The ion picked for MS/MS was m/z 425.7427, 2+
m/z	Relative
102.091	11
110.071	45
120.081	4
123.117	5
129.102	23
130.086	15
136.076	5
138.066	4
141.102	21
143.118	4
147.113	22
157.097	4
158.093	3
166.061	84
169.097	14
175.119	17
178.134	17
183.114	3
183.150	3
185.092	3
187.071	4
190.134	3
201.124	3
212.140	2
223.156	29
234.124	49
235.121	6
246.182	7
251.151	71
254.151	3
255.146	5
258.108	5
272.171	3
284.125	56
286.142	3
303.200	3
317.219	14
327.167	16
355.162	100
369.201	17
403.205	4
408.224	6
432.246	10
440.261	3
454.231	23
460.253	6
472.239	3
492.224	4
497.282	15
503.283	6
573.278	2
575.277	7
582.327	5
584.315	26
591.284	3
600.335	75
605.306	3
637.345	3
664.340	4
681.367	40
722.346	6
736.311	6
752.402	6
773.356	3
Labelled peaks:
147.11  y1
246.18  y2
317.22  y3
432.25  y4
503.28  y5
600.34  y6
369.20  y7++
251.15  b2
605.31  b6
129.10  y1-H2O
130.09  y1-NH3
582.33  y6-H2O
223.16  a2
258.11  internal-ADA
284.13  internal-PAD
286.14  internal-DAV
355.16  internal-PADA
454.23  internal-PADAV
110.07  immonium H
Proposed peptide: IHPADAVK (0.99)
Modified residues: none
Monoisotopic mass: 849.4709 Da
Error: -0.0 ppm
Bonds covered: 7 of 7
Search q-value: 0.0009
Species: Mus musculus
Peptide ends: one end was not made by the enzyme

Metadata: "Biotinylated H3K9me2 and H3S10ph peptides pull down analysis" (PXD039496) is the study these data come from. The sample originates from Mus musculus. Mouse spermatogonial stem cells were differentiated in vitro for 48 h by co-culture with testicular somatic cells, and lysates were used for pull-down with biotinylated histone H3 peptides. Unmodified H3, H3K9me2 and H3S10ph peptide baits (three replicates each) were compared to identify modification-specific binding proteins. Biotinylated peptides bound to streptavidin magnetic beads, incubated with RIPA cell lysate, washed, on-bead trypsin digestion. Recorded for this sample: strain: EGFP-SSC cell line; material: spermatogonial stem cell lysate; time: 48 h differentiation co-culture; extract: biotin-streptavidin peptide pull-down, on-bead digest. The peptides result from digestion with trypsin. Recorded on Orbitrap Fusion Lumos. The peak lists were processed by MaxQuant, which moves fragments of known charge to their 1+ m/z.